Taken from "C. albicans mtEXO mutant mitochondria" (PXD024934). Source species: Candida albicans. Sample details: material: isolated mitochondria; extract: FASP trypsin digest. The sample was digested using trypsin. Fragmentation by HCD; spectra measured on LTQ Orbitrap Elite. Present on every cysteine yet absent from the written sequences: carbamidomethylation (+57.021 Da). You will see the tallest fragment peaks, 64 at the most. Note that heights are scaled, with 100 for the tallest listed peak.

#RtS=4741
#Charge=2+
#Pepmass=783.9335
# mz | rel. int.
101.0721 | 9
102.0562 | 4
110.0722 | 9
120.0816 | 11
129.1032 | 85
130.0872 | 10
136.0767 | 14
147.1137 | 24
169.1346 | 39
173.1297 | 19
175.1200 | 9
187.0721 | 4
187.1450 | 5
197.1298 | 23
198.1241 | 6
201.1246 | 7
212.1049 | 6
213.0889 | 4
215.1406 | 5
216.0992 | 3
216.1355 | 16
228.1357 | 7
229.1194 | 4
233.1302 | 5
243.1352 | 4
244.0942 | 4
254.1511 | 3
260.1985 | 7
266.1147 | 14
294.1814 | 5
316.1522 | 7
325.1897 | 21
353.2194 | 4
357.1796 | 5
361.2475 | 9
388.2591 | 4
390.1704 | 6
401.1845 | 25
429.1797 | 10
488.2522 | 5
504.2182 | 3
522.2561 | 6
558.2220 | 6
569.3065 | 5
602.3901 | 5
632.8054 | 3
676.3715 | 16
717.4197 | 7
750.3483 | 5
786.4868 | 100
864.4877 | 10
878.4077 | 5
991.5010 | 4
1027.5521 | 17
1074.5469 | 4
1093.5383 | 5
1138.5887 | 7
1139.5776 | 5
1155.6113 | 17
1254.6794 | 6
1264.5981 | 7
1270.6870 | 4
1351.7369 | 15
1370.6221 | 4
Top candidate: SKPVQYFDQITIK
Match confidence: very strong
Modifications: none
Formula: C73H115N17O21
Theoretical neutral mass: 1565.8453 Da
Precursor mass error: +4.5 ppm
Intensity explained: 46%
Cleavages seen: 11 of 12
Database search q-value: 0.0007
Taxon: Candida albicans
Stretches of unproven order: S1-K2
Marked peaks:
101.07,imm Q
120.08,imm F
129.10,y1-H2O
130.09,y1-NH3
136.08,imm Y
147.11,y1
198.12,b2-H2O
216.14,b2
260.20,y2
325.19,internal PVQ
357.18,internal DQI
361.25,y3
488.25,internal PVQY
569.31,y9-H2O++
602.39,y5
676.37,y11++
717.42,y6
750.35,internal PVQYFD
864.49,y7
1027.55,y8
1093.54,b9
1138.59,y9-NH3
1155.61,y9
1254.68,y10
1351.74,y11